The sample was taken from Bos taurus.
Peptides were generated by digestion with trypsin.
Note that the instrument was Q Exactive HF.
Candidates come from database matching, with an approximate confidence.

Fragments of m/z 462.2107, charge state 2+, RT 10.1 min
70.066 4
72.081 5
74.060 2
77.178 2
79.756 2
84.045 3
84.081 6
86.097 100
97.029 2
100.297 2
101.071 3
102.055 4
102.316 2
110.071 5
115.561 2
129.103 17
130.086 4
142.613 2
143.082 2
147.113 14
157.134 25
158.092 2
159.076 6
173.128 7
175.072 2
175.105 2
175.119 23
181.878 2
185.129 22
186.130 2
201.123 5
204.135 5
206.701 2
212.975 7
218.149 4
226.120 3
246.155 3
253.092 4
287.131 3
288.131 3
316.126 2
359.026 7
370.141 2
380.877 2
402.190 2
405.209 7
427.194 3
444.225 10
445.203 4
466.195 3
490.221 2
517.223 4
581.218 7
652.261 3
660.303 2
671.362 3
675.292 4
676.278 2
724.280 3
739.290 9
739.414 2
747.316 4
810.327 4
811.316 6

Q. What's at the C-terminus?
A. Residue: lysine (K).

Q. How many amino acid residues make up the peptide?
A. 9 amino acid residues.

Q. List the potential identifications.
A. IASAN[Deamidated]M[Oxidation]DGK - high

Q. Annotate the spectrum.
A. imm(K-17) at 84.081, imm(L/I) at 86.097, y1-18 at 129.103, y1-17 at 130.086, y1 at 147.113, a2 at 157.134, int(AS) at 159.076, b2 at 185.129, y2 at 204.135, y4 at 466.195, y5-64 at 517.223, y5 at 581.218, y6 at 652.261, y7-64 at 675.292, y7 at 739.290, y8 at 810.327

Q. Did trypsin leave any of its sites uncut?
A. Missed cleavages: none.

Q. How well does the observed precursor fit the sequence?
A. Referenced to the computed m/z of 462.2106, the error is +0.3 ppm.

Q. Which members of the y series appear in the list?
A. y1, y2, y4, y5, y6, y7 and y8.